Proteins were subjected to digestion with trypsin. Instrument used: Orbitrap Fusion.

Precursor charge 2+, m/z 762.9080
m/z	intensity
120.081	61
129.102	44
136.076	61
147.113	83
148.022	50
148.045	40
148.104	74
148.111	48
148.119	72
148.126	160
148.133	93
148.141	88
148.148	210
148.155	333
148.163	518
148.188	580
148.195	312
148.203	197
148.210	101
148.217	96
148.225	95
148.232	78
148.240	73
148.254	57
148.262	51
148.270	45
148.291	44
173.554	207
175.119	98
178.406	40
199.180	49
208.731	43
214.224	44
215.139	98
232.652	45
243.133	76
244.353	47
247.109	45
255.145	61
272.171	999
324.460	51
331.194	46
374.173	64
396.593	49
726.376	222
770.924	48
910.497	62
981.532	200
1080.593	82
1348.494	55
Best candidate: EIMAVAAIPLEDPR
Confidence in the match: confident
Theoretical neutral mass: 1523.8018 Da
Precursor error: -0.2 ppm
Matched intensity: 31%
Cleavages seen: 8 of 13
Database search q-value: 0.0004
Residues the ladder does not order: E1-I2, A7-I8, P9-D12
Fragment matches: y1 at 175.119, a2 at 215.139, b2 at 243.133, y2-NH3 at 255.145, y2 at 272.171, b3 at 374.173, y6 at 726.376, y8 at 910.497, y9 at 981.532, y10 at 1080.593